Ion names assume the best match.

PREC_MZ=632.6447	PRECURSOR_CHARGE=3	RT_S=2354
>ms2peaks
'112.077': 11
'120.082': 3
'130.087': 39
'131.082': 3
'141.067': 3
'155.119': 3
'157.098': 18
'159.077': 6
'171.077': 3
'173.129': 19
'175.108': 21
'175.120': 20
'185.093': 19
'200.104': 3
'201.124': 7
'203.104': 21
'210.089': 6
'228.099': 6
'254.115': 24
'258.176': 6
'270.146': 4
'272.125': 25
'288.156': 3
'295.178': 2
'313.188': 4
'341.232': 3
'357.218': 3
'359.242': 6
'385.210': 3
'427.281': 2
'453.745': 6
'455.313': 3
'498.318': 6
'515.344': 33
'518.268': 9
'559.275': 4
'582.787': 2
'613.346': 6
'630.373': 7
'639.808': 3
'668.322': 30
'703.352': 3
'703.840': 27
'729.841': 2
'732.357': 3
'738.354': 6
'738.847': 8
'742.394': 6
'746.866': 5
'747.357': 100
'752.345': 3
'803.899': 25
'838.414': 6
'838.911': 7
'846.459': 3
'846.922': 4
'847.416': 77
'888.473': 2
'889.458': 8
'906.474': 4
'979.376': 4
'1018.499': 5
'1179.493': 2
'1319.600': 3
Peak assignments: {"120.08": "imm. F", "131.08": "int(SA-CO)", "141.07": "int(SA-H2O)", "159.08": "int(SA)", "173.13": "int(SI-CO)", "175.11": "a2", "175.12": "y1", "185.09": "b2-H2O", "201.12": "int(SI)", "203.10": "b2", "258.18": "y4^2", "270.15": "int(SIS-H2O)", "272.13": "b3-H2O", "288.16": "int(SIS)", "341.23": "int(AIR)", "385.21": "b4-H2O", "427.28": "y3-NH3", "453.75": "y7^2", "498.32": "y4-NH3", "515.34": "y4", "518.27": "y8^2", "582.79": "y9^2", "613.35": "y5-NH3", "630.37": "y5", "639.81": "y10^2", "668.32": "y11^2", "703.84": "y12^2", "732.36": "b8", "738.35": "y13-H2O^2", "738.85": "y13-NH3^2", "742.39": "y6-NH3", "747.36": "y13^2", "803.90": "y14^2", "838.41": "y15-H2O^2", "838.91": "y15-H2O^2+i", "847.42": "y15^2", "888.47": "y7-H2O", "889.46": "y7-NH3", "1018.50": "y8-NH3"}
Sequence: TTSISAGNEEFQ[Deamidated]DAIRR
Est. probability: 0.99
Competing matches: -
PTMs: deamidation on Q12
Chemical formula: C78H126N24O31
Calculated mass: 1894.9021 Da
Matched intensity: 77%
Protein match: Centrosomal protein of 76 kDa (CEP76, Q8TAP6)
Protein positions: 569-585
Protein's organism: Homo sapiens
Residues whose order the peaks leave open: F11-Q12, A14-R16

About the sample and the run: Organism of origin: Homo sapiens. Peptides were generated by digestion with trypsin. Fragmentation | HCD.